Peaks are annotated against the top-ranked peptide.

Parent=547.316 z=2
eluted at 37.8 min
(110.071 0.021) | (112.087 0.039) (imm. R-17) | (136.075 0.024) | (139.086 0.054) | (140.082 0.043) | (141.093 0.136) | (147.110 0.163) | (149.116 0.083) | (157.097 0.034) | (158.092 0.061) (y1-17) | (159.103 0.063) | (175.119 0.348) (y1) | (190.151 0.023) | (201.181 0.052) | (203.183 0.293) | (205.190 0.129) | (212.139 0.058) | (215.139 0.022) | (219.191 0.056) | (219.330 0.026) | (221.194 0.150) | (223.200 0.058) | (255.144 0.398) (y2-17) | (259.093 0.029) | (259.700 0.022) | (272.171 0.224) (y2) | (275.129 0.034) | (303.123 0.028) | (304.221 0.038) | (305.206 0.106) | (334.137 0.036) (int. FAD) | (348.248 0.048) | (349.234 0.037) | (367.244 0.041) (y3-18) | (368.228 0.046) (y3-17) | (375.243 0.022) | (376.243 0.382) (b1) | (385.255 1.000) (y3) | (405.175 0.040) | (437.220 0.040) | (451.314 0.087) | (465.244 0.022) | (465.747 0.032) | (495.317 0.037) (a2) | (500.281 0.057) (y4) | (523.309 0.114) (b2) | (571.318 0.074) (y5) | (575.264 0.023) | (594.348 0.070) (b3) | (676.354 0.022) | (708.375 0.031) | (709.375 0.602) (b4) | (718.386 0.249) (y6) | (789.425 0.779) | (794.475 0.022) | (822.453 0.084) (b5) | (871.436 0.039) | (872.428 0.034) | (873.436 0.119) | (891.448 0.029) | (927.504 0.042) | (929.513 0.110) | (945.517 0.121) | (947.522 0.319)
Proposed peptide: (itraq8)-AFADLPR
Assignment confidence: 0.99
Modified residues: an iTRAQ 8-plex tag on the N-terminus; Chemical formula: C43[13C]7H80N13[15N]O13; Calculated mass: 1092.6234 Da; Share of listed intensity explained: 51%; Bonds covered: 6 of 6; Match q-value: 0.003; From protein: Putative chondroadherin-like protein (C7M84_004348, A0A423TKQ5); Protein positions: 230-236; Observed mass: 1092.617 Da; Specificity: one end was not made by the enzyme; Residues whose order the peaks leave open: none

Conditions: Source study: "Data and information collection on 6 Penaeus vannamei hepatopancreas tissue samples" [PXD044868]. Material from Penaeus vannamei was analysed. Sample details: material: hepatopancreas; treatment: white spot syndrome virus infection; time: 12 h post infection. enzyme=trypsin. What were the spectra measured on? Q Exactive HF.